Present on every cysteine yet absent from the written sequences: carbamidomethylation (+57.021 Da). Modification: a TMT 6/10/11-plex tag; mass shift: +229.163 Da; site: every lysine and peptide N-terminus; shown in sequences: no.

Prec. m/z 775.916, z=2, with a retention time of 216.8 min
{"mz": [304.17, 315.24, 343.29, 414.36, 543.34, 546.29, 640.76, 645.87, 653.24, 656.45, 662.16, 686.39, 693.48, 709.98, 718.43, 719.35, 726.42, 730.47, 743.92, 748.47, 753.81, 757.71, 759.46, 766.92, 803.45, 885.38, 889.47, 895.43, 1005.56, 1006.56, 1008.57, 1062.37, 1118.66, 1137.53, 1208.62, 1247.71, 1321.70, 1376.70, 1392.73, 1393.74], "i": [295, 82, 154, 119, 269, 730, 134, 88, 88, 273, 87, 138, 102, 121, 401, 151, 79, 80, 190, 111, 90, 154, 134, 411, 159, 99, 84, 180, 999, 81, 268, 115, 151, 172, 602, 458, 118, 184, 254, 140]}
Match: IAELFSDLEER
Confidence: almost certain
Competing matches: n/a
Modified residues: only the fixed ones; Cleavages seen: 9 of 10; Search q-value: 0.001; Protein's organism: Rattus norvegicus; Stretches of unproven order: S6-D7
What each peak is: 1005.56 b7 | 546.29 y4 | 1208.62 y10 | 1247.71 b9 | 766.92 precursor-H2O 2+ | 304.17 y2 | 656.45 b4 | 543.34 b3 | 1008.57 y8 | 1376.70 b10 | 895.43 y7 | 1137.53 y9 | 803.45 b5 | 343.29 b1 | 1118.66 b8 | 414.36 b2 | 748.47 y6 | 315.24 a1 | 1006.56 b7 13C | 730.47 y6-H2O

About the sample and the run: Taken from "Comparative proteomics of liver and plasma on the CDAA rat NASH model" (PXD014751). Taxon: Rattus norvegicus. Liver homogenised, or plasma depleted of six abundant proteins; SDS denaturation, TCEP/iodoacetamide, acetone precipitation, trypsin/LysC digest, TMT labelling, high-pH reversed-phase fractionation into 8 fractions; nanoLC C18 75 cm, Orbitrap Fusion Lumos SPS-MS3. Recorded for this sample: strain: Han Wistar (RjHan:WI); time: 12 weeks on diet; diet: CDAA and CSAA animals mixed in one TMT plex. The peptides come from proteins digested with trypsin. The instrument was Orbitrap Fusion Lumos, and the fragmentation method was CID. Low-resolution MS/MS; allow 0.5 m/z on fragment masses.